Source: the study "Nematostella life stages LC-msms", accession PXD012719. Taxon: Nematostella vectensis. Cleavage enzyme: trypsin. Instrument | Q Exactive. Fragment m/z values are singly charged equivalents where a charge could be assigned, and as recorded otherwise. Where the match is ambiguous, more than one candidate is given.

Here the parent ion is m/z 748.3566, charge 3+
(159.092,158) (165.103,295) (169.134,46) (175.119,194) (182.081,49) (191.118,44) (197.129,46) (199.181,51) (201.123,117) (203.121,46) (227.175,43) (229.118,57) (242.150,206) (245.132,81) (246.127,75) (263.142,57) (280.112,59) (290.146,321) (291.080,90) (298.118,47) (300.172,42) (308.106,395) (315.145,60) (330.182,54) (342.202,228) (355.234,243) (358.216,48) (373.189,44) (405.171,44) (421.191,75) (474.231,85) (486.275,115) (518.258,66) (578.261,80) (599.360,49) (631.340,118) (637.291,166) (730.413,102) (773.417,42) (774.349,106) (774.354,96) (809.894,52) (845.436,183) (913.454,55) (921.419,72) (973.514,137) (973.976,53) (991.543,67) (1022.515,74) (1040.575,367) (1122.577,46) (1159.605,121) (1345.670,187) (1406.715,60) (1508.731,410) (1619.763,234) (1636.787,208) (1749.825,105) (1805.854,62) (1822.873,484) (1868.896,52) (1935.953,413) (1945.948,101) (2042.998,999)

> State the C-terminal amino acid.
Arginine, written R.

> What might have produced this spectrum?
FC(+57.02)IWQYGEWKDVIIDDR (confidence 0.99)

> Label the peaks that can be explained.
159.092 imm. W, 175.119 y1, 199.181 internal-II-CO, 201.123 internal-ID-CO, 227.175 internal-II, 229.118 internal-ID, 280.112 a2, 290.146 y2, 300.172 internal-IW, 308.106 b2, 315.145 internal-WQ, 342.202 internal-IID, 405.171 y3, 421.191 b3, 518.258 y4, 631.340 y5, 730.413 y6, 809.894 y13-H2O²⁺, 845.436 y7, 1159.605 y9, 1345.670 y11, 1508.731 y12, 1619.763 y13-NH3, 1636.787 y13, 1805.854 y14-NH3, 1822.873 y14, 1935.953 y15

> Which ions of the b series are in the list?
b2 and b3.